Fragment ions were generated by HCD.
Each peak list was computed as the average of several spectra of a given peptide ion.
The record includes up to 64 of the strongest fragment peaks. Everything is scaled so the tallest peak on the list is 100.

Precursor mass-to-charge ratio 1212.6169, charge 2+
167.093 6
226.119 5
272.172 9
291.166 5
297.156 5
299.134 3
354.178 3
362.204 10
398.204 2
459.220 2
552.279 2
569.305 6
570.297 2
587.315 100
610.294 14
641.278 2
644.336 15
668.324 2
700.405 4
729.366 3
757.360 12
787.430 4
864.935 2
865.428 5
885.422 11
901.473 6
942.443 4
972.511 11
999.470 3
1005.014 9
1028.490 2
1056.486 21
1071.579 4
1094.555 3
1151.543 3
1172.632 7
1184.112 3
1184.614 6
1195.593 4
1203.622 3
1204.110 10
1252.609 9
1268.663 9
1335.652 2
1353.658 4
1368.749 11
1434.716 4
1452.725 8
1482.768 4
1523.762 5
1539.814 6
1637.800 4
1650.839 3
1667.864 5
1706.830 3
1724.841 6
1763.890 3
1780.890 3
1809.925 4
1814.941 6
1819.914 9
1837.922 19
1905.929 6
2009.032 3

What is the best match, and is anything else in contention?
* SQTVH[+57.0215]FQGNPVTVANSIPQAGSK - 0.99

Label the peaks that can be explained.
291.166 (y3), 362.204 (y4), 587.315 (y6), 700.405 (y7), 787.430 (y8), 901.473 (y9), 972.511 (y10), 1071.579 (y11), 1172.632 (y12), 1368.749 (y14), 1539.814 (y16), 1667.864 (y17), 1814.941 (y18), 2009.032 (y19), 1005.014 (y19^2), 610.294 (b5), 757.360 (b6), 885.422 (b7), 942.443 (b8), 1056.486 (b9), 1252.609 (b11), 1353.658 (b12), 1452.725 (b13), 1523.762 (b14), 1637.800 (b15), 1724.841 (b16), 1837.922 (b17), 569.305 (y6-H2O), 1650.839 (y17-NH3), 299.134 (b3-H2O), 398.204 (b4-H2O), 1335.652 (b12-H2O), 668.324 (b12-H2O^2), 1434.716 (b13-H2O), 1706.830 (b16-H2O), 1819.914 (b17-H2O), 729.366 (a6), 1028.490 (a9), 1809.925 (a17), 1203.622 (p-H2O^2), 1204.110 (p-NH3^2), 226.119 (int(PQ)), 297.156 (int(PQA)), 354.178 (int(PQAG))

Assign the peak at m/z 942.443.
Identity of m/z 942.443: b8 - the first 8 residues (SQTVHFQG), charge 1+.

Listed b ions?
b5, b6, b7, b8, b9, b11, b12, b13, b14, b15, b16 and b17.

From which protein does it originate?
Thiol peroxidase (tpx, P0A862), residues 2 to 24.

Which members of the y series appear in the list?
y3, y4, y6, y7, y8, y9, y10, y11, y12, y14, y16, y17, y18 and y19.